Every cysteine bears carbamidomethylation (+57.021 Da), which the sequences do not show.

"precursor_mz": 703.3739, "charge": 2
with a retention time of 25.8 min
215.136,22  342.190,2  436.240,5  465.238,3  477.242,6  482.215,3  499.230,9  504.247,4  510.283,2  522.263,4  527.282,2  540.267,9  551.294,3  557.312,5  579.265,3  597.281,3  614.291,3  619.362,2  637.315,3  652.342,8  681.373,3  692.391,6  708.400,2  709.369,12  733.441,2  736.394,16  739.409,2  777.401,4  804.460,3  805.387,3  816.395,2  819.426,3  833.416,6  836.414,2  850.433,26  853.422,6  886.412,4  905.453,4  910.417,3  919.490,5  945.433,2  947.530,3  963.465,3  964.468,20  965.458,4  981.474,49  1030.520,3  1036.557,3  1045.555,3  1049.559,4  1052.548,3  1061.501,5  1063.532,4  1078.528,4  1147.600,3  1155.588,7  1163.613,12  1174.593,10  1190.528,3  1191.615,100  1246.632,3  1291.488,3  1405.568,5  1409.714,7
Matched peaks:
215.136 y(2) +PV
540.267 b(7)
736.394 b(9) +PV
850.433 b(10) +N
981.474 b(11) +M
1078.528 b(12) +P
1191.615 b(13) +I
1163.613 y(12)-NH3
465.238 b(6)-H2O
522.263 b(7)-H2O
833.416 b(10)-NH3
963.465 b(11)-H2O
1061.501 b(12)-NH3
1174.593 b(13)-NH3
708.400 a(9)
652.342 int PVNMPI
Suggested sequence: AGPGSLGPVNMPIPV
Assignment confidence: strong
Modified residues: none; Theoretical neutral mass: 1404.7435 Da; Mass error: -7.3 ppm; Bond coverage: 6 of 14; Termini: one end was not made by the enzyme; Stretches of unproven order: A1-G7, P8-V9, P14-V15

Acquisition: Cleaved with trypsin. Instrument = timsTOF Pro.